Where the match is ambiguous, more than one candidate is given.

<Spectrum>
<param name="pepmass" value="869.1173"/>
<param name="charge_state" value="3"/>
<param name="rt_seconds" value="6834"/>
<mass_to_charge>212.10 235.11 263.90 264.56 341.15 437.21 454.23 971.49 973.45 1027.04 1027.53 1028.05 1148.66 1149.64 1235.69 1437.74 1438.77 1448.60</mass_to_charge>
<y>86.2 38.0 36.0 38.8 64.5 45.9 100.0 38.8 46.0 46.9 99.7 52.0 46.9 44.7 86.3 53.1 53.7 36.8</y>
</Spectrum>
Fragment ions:
- y10, 1148.66
- y11, 1235.69
- y13, 1437.74
- y18 2+, 1027.04
- b2, 212.10
- b3, 341.15
- b4, 454.23
- b4-NH3, 437.21
- y18 2+ isotope, 1027.53
Peptide matches:
1. NPELVPQNYISDSPAQSIVQHLR: 90%
Mods: none | Molecular formula: C114H181N33O37 | Calculated mass: 2604.3296 Da | Precursor mass error: +0.2 ppm | Share of listed intensity explained: 62% | Cleavages seen: 7 of 22 | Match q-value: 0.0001 | Taxon: Mus musculus

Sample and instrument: This one is from Mus musculus. Digest: trypsin. Setup: Orbitrap Exploris 480, HCD.